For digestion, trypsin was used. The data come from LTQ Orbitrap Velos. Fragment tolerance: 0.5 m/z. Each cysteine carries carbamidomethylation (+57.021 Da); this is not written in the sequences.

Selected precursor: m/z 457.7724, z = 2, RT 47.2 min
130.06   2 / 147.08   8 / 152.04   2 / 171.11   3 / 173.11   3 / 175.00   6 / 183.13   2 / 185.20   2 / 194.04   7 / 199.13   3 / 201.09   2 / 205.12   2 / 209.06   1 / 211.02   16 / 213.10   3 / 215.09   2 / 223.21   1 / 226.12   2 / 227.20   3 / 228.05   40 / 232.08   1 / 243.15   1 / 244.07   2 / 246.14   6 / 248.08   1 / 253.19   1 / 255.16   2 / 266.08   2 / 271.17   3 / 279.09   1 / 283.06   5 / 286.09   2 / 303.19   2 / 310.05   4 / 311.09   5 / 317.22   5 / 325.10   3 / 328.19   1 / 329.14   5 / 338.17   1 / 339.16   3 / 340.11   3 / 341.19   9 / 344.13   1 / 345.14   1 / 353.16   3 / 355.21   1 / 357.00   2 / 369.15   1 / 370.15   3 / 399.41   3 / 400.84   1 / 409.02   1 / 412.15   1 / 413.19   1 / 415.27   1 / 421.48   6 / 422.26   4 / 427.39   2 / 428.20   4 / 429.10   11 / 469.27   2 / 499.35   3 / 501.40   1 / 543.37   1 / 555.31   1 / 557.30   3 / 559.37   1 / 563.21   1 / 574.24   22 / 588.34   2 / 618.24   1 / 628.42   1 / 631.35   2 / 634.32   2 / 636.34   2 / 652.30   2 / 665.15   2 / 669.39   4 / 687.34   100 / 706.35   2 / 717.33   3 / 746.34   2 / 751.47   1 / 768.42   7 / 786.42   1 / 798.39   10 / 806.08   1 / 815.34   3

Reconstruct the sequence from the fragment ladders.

The precursor has m/z 457.7724 and charge 2+, which gives a neutral mass of 913.530 Da.

For the y series, read from the C-terminus and start from water plus a proton (19.018):
y1 147.08: +128.06 = K/Q
y2 246.14: +99.06 = V
y3 317.22: +71.08 = A
y5 574.24: +257.02 = a gap that may be A + W, or C(+57.02) + P, or E + K/Q, or R + T (this step gives no order)
y6 687.34: +113.10 = L/I
y7 815.34: +128.00 = K/Q
Gap between the last y ion and the whole peptide (MH+): 99.20 = V

b series read N-terminus first; origin at a proton (1.007):
b2 228.05: +227.04 = a gap that may be A + R, or K/Q + V, or L/I + N (this step gives no order)
b3 341.19: +113.14 = L/I
b 768.42: +427.23 = a gap of unknown composition
Step from the final b ion to the whole peptide (MH+ - H2O): 128.11 = K/Q

From these steps alone: V(K/Q)L{257.02}AV(K/Q). Leu and Ile weigh the same, so both are written L.

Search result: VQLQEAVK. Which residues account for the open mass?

Gap 257.02 -> QE (257.101)
Whole peptide: calculated 913.523 Da, measured 913.530.

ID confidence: 99%
Fragment assignments:
y1+: 147.08
b2-NH3+: 211.02
b2+: 228.05
y2+: 246.14
y3+: 317.22
b3+: 341.19
y4-H2O+: 428.20
y5-NH3+: 557.30
y5+: 574.24
y6+: 687.34
b7+: 768.42
y7-NH3+: 798.39
y7+: 815.34